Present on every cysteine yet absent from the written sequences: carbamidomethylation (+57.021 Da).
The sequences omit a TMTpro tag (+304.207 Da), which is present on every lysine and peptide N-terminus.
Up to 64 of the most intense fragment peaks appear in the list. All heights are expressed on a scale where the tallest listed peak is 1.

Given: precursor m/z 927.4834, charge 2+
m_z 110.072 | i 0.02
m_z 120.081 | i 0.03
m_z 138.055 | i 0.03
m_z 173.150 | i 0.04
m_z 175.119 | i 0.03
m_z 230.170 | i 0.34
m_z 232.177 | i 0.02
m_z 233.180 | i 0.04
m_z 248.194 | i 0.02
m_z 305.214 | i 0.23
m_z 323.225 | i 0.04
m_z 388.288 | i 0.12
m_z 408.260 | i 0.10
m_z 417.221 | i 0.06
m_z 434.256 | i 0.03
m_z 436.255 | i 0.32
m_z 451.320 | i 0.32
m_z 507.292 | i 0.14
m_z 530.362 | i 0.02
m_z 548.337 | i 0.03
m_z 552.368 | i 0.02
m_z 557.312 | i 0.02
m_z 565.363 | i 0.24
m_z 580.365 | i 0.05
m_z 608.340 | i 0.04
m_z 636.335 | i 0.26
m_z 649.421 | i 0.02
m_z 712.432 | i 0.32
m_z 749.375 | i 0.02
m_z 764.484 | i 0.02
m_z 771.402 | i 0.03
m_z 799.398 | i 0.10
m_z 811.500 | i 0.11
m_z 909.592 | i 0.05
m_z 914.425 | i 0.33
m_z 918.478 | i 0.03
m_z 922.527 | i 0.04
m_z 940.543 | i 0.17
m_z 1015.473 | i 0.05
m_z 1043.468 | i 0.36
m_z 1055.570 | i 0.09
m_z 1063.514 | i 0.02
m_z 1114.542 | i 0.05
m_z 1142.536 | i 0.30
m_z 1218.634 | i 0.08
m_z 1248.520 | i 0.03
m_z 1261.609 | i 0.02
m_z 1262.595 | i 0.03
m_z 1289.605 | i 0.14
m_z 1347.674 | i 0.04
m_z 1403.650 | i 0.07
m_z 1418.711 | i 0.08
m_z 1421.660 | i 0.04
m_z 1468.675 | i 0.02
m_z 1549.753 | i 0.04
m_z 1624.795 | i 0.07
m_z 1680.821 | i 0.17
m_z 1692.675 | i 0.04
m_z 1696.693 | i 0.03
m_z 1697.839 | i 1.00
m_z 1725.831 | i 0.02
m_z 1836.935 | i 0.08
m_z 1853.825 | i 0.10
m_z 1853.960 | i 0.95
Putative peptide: MAEYDEVFNK
Confidence in the match: 0.99
Modifications: only the fixed ones
Elemental formula: C71[13C]14H130N14[15N]4O25S
Share of listed intensity explained: 65%
Bonds covered: 9 of 9
Organism: Python bivittatus
Neutral mass: 1852.952 Da
Residues the ladder does not order: none
Annotation: 451.320 [y1] | 565.363 [y2] | 712.432 [y3] | 811.500 [y4] | 940.543 [y5] | 1055.570 [y6] | 1218.634 [y7] | 1347.674 [y8] | 1418.711 [y9] | 436.255 [b1] | 507.292 [b2] | 636.335 [b3] | 799.398 [b4] | 914.425 [b5] | 1043.468 [b6] | 1142.536 [b7] | 1289.605 [b8] | 1403.650 [b9] | 548.337 [y2-NH3] | 922.527 [y5-H2O] | 408.260 [a1] | 608.340 [a3] | 771.402 [a4] | 1015.473 [a6] | 1114.542 [a7] | 1261.609 [a8] | 918.478 [precursor-H2O^2] | 1853.960 [precursor] | 120.081 [immonium F] | 305.214 [intact tag]

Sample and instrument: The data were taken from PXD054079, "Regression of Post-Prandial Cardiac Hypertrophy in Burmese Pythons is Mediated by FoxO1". Source organism: Python bivittatus. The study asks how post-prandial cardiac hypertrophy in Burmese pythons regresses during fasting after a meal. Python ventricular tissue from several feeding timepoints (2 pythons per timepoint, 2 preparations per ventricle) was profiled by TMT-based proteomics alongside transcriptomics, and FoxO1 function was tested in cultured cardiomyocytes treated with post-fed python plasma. The sample: material: heart ventricle tissue; mixed: pooled feeding timepoints (TMT multiplex). Digestion protease: trypsin. Instrument used: Q Exactive HF-X. Where isotope peaks gave a fragment's charge, it was converted to its singly charged m/z.